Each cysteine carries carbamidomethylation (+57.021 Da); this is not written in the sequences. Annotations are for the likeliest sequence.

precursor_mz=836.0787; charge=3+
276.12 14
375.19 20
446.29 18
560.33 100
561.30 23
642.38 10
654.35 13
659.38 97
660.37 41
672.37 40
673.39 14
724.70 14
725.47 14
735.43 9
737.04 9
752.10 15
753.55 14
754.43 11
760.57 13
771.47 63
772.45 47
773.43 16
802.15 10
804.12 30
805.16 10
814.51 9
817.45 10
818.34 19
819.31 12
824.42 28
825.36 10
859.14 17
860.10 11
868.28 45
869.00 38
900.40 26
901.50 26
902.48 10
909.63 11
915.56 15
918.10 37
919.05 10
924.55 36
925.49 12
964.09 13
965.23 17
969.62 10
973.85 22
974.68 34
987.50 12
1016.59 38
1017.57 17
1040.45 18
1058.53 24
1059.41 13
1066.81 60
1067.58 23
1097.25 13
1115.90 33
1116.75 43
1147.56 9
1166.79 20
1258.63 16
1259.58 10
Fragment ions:
276.12,y2
375.19,y3
446.29,y4
560.33,y5
561.30,y5 M+1
642.38,y6-NH3
654.35,b7-H2O
659.38,y6
660.37,y6 M+1
672.37,b7
673.39,b7 M+1
737.04,b15-H2O(2+)
760.57,y14(2+)
771.47,b8
772.45,y7
773.43,y7 M+1
804.12,y15(2+)
868.28,y16(2+) or b17(2+)
900.40,b9
901.50,y8
902.48,y8 M+1
915.56,b18-H2O(2+)
918.10,y17(2+)
924.55,b18(2+)
974.68,y18(2+)
987.50,b10
1016.59,y9
1017.57,y9 M+1
1040.45,b11-H2O
1058.53,b11
1059.41,b11 M+1
1066.81,b21(2+)
1097.25,y21(2+)
1115.90,b22(2+)
1147.56,y10
1166.79,b23(2+)
1258.63,b13
1259.58,b13 M+1
Hits:
* VDVGSTLVESAGE[Methyl]TMDEIVNAVTR: highly likely, 85%
Elemental formula: C104H176N28O41S | Monoisotopic mass: 2505.2268 Da | Bonds covered: 18 of 23 | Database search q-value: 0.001 | Residues the ladder does not order: V1-V3, G4-T6, G12-E13

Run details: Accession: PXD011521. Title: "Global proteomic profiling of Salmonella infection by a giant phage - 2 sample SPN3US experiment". Digestion: trypsin. The mass spectrometer was LTQ Orbitrap Velos. Fragment tolerance: 0.5 m/z.